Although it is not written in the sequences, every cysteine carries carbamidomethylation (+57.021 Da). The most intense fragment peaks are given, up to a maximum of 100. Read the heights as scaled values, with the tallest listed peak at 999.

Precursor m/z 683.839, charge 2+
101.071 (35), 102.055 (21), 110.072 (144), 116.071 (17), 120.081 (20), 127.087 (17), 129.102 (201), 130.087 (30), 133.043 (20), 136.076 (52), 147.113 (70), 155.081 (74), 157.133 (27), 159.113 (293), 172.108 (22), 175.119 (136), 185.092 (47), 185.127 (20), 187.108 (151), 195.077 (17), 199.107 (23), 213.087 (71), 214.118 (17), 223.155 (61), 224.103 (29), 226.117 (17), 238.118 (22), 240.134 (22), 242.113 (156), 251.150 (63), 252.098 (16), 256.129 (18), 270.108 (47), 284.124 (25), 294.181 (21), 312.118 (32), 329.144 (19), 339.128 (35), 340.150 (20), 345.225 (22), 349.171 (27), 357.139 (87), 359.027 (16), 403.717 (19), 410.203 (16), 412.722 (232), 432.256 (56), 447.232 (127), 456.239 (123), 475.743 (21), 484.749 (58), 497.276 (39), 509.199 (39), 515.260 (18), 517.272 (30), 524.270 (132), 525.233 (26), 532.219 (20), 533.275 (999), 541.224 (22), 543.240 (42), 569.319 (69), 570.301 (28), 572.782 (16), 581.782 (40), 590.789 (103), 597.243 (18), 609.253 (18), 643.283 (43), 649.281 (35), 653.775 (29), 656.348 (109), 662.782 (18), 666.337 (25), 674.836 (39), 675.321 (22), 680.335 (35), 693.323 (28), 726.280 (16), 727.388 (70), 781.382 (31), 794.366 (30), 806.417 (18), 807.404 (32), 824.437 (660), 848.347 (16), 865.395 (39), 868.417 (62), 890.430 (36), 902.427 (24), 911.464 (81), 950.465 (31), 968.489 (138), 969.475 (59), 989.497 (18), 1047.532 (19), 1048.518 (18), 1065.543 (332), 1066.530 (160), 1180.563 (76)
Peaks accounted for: 110.072 imm H; 127.087 int PG-CO; 155.081 int PG; 159.113 a2; 175.119 y1; 185.092 int SP; 187.108 b2; 213.087 int DP; 224.103 int PGS-H2O; 238.118 int SPA-H2O; 242.113 int PGS; 256.129 int SPA; 270.108 int DPG; 284.124 b3-H2O; 345.225 y3; 357.139 int DPGS; 403.717 y8-H2O++; 410.203 int PGSPA; 412.722 y8++; 432.256 y4; 447.232 y9-H2O++; 456.239 y9++; 475.743 y10-H2O++; 484.749 y10++; 524.270 y11-H2O++; 525.233 b6-H2O; 533.275 y11++; 543.240 b6; 569.319 y5; 581.782 y12-H2O++; 590.789 y12++; 656.348 y6; 674.836 parent-H2O++; 675.321 parent-NH3++; 693.323 b8-H2O; 727.388 y7; 807.404 y8-NH3; 824.437 y8; 911.464 y9; 968.489 y10; 1047.532 y11-H2O; 1048.518 y11-NH3; 1065.543 y11; 1180.563 y12
Matches:
  SVDPGSPASHSGLR [very strong]
Elemental formula: C56H91N19O21 | Theoretical neutral mass: 1365.6637 Da | Backbone bonds with an ion: 11 of 13 | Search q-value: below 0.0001 | Protein match: Na(+)/H(+) exchange regulatory cofactor NHE-RF2 (Nherf2, Q9JHL1)

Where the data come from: The specimen is from Mus musculus. The sample: genotype: wild type; material: lung; extract: integral membrane fraction (carbonate-extracted); time: adult. Digestion protease: trypsin.